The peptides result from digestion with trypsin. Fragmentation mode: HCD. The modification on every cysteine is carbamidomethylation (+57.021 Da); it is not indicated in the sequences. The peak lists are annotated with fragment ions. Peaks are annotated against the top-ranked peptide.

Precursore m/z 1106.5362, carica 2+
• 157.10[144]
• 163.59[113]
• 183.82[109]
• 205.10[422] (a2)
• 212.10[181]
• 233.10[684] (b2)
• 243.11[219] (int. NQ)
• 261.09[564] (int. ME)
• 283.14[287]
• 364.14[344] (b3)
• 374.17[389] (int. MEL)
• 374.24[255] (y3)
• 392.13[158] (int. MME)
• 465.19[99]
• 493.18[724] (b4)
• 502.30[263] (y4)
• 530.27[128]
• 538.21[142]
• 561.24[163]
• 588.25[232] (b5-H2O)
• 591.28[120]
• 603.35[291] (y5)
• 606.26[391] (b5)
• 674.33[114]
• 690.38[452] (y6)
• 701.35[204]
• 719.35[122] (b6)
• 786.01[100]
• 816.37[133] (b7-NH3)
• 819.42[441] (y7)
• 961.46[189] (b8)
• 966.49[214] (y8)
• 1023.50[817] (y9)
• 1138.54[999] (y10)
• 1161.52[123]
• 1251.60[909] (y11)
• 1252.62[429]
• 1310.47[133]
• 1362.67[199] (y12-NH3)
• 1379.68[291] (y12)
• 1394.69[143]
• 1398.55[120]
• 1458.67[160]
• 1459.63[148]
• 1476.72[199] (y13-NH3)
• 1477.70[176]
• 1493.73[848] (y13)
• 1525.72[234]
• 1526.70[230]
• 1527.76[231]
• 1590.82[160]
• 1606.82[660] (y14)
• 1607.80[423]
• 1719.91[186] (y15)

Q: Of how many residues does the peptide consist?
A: Its length is 19 residues.

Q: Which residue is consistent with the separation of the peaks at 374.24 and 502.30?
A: gap=128.06; residue=glutamine (Q); residue mass=128.06

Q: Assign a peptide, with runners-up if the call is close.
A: TMMELLNQLDGFESTQNIK (prob. 0.99)

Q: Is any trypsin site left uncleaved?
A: It has none.